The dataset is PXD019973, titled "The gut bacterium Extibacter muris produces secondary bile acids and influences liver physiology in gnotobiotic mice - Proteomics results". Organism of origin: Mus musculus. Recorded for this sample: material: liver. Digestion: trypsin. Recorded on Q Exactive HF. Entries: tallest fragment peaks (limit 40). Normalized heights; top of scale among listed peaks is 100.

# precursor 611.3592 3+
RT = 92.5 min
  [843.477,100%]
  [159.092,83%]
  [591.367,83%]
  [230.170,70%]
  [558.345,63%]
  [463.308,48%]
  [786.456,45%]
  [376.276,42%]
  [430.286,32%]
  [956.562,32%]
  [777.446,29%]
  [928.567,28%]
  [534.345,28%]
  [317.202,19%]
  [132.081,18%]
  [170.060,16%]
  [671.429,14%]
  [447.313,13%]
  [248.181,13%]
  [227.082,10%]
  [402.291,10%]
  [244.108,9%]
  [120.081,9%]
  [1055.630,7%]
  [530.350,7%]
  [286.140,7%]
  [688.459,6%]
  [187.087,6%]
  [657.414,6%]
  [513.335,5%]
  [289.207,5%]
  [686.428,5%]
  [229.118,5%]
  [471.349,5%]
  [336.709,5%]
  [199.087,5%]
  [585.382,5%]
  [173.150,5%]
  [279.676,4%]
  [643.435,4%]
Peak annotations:
  376.28 y1
  463.31 y2
  534.35 y3
  591.37 y4
  777.45 y5
  317.20 b1
  430.29 b2
  558.35 b3
  671.43 b4
  786.46 b5
  843.48 b6
  956.56 b7
  1055.63 b8
  289.21 a1
  402.29 a2
  530.35 a3
  643.44 a4
  928.57 a7
  229.12 int LD
  244.11 int WG
  286.14 int LDG
  159.09 imm W
  230.17 tag ion
Best match: [TMT6plex]-SIQLDGLVWGASK[TMT6plex]
Certainty: 0.99
Elemental formula: C78[13C]8H140N18[15N]2O23; Theoretical neutral mass: 1831.0609 Da; Precursor error: -2.8 ppm; Backbone bonds with an ion: 12 of 12; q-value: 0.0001; Protein: Elongation factor 1-delta (Eef1d, P57776); Protein positions: 220-232; Neutral mass: 1831.056 Da; Order not fixed by the main ion series: none